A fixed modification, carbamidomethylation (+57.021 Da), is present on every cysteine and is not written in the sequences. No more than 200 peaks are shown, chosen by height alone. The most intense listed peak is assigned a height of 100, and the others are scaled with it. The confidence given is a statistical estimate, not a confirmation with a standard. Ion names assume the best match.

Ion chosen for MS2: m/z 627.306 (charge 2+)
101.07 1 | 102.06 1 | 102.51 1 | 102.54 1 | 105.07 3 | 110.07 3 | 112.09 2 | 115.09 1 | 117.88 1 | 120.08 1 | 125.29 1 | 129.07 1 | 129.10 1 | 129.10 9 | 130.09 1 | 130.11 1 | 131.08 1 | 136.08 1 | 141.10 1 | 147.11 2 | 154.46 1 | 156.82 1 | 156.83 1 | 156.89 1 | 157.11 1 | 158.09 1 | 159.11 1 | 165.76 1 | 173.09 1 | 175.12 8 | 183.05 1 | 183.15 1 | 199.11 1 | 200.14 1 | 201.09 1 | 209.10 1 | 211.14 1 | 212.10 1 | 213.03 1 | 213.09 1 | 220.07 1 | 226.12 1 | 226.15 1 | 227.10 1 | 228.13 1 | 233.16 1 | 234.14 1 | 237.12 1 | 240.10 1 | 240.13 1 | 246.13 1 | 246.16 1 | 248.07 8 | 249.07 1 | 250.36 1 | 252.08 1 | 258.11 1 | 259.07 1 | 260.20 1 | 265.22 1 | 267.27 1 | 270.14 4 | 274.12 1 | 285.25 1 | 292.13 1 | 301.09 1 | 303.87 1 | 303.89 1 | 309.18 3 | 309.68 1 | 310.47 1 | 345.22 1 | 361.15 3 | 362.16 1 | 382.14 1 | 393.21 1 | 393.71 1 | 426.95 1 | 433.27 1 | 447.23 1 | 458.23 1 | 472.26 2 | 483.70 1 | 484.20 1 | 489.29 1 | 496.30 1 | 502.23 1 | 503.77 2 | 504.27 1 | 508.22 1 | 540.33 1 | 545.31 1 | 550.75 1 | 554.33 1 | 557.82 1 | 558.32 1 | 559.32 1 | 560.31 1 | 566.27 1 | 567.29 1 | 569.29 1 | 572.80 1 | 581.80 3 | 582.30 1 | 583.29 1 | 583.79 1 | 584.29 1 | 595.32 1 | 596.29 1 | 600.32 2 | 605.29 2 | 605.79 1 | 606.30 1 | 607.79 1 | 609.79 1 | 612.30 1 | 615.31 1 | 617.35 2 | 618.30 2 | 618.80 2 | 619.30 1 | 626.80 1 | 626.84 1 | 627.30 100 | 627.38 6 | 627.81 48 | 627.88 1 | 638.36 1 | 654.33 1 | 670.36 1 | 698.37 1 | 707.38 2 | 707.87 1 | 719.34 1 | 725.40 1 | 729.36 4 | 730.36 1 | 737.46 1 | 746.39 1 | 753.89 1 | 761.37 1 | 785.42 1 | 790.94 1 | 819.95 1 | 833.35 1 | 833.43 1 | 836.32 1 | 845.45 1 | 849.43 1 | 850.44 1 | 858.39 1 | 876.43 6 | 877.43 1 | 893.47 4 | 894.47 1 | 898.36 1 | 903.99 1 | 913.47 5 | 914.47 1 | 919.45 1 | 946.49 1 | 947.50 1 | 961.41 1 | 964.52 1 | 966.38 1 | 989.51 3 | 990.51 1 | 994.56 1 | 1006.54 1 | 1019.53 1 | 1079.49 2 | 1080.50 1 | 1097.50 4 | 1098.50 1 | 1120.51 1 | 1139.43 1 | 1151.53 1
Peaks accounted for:
y1 +R	175.12
y4 +GTR	489.29
y5 +Q	617.35
y5++	309.18
y6 +E	746.39
y7 +F	893.47
y7++	447.23
y8 +L	1006.54
y8++	503.77
y9++ +C	583.79
b2 +SC	248.07
b3 +L	361.15
b4 +F	508.22
b9	1079.49
y1-H2O	157.11
y1-NH3	158.09
y4-NH3	472.26
y5-NH3	600.32
y6-NH3	729.36
y7-NH3	876.43
y8-NH3	989.51
a2	220.07
p-H2O++	618.30
p-NH3++	618.80
p++	627.30
internal EQ-H2O	240.10
internal CL-CO	246.13
internal EQ	258.11
internal CL	274.12
imm Q	101.07
imm E	102.06
imm R-NH3	112.09
imm F	120.08
b2 iso1	249.07
y5++ iso1	309.68
b3 iso1	362.16
y8++ iso1	504.27
y9++ iso1	584.29
p-NH3++ iso1	619.30
p++ iso1	627.81
y6-NH3 iso1	730.36
y7-NH3 iso1	877.43
y7 iso1	894.47
y8-NH3 iso1	990.51
b9 iso1	1080.50
Match: SCLFEQGTRR
How sure: firm, 99%
Modifications: only the fixed ones; Bond coverage: 7 of 9; From protein: Leucine zipper protein 1 (LUZP1, Q86V48); Position in protein: 968-977; Species: Homo sapiens; Stretches of unproven order: G7-R9

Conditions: The sample derives from Homo sapiens. Experimental condition: material: right atrium biopsy; clinical group: mitral valve regurgitation; fraction: 9. The digesting enzyme was trypsin. The mass spectrometer used was Q Exactive, with HCD as the fragmentation method.